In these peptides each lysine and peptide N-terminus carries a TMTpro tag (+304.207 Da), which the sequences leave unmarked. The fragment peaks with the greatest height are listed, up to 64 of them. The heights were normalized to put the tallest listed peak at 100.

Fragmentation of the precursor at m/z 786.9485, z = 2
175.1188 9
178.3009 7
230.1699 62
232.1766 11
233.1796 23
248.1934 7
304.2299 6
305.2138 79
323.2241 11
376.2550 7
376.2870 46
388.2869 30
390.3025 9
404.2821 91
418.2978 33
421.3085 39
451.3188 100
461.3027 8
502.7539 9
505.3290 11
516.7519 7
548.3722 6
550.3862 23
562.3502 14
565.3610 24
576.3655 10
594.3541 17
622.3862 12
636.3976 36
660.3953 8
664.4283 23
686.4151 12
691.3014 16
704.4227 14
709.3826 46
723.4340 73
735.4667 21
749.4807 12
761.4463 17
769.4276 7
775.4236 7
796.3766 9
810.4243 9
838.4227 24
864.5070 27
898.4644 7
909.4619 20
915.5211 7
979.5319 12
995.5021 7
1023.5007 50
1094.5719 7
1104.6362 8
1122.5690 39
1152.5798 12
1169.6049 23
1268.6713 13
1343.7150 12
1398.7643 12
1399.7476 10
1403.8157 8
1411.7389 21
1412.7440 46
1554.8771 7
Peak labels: y1 +K = 451.3188, y2 +V = 550.3862, y3 +N = 664.4283, y4 +A = 735.4667, y5 +E = 864.5070, y6 +D = 979.5319, y7 +W[Trp->Kynurenin] = 1169.6049, b1 +V = 404.2821, b2 +W[Trp->Kynurenin] = 594.3541, b3 +D = 709.3826, b4 +E = 838.4227, b5 +A = 909.4619, b6 +N = 1023.5007, b7 +V = 1122.5690, y7-NH3 = 1152.5798, a1 = 376.2870, a4 = 810.4243, a6 = 995.5021, a7 = 1094.5719, intact tag = 305.2138
Putative peptide: VW[Trp->Kynurenin]DEANVK (highly likely, 90%)
Elemental formula: C58[13C]14H115N13[15N]4O21 | Precursor mass error: +1.3 ppm | Share of listed intensity explained: 48% | Residues the ladder does not order: none

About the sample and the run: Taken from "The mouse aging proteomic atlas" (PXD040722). Derived from Mus musculus. The sample: strain: C57BL/6J; genotype: wild type; mixed in run: ages 6, 15, 24 and 30 months. Digestion was done with trypsin. What were the spectra measured on? Orbitrap Fusion Lumos.